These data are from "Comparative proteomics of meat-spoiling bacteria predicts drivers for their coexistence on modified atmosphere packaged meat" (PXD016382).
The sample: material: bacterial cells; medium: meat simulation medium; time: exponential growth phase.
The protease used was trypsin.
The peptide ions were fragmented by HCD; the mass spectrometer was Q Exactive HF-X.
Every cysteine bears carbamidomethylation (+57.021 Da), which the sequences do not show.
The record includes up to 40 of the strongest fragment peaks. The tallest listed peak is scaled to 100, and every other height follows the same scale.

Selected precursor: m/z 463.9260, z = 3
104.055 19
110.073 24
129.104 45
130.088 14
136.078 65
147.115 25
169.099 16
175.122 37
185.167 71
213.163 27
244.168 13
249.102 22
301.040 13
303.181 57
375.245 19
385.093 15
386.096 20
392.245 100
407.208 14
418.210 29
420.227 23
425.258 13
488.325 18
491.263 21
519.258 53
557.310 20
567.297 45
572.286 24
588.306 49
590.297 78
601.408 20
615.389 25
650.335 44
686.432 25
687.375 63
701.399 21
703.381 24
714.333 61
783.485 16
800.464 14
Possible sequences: {"KDVSSAVIATDAGR": "90%"}
Modified residues: none; Formula: C57H100N18O22; Calculated mass: 1388.7260 Da; Precursor mass error: +21.7 ppm; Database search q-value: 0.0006; Species: Carnobacterium maltaromaticum; Order not fixed by the main ion series: K1-A6, A12-G13
Ion assignments:
104.055 19 unassigned
110.073 24 unassigned
129.104 45 unassigned
130.088 14 unassigned
136.078 65 unassigned
147.115 25 unassigned
169.099 16 unassigned
175.122 37 y1
185.167 71 unassigned
213.163 27 unassigned
244.168 13 unassigned
249.102 22 unassigned
301.040 13 unassigned
303.181 57 y3
375.245 19 unassigned
385.093 15 unassigned
386.096 20 unassigned
392.245 100 unassigned
407.208 14 unassigned
418.210 29 y4
420.227 23 unassigned
425.258 13 unassigned
488.325 18 unassigned
491.263 21 unassigned
519.258 53 y5
557.310 20 unassigned
567.297 45 unassigned
572.286 24 y6-H2O
588.306 49 b6
590.297 78 y6
601.408 20 unassigned
615.389 25 unassigned
650.335 44 unassigned
686.432 25 unassigned
687.375 63 b7
701.399 21 unassigned
703.381 24 y7
714.333 61 unassigned
783.485 16 unassigned
800.464 14 b8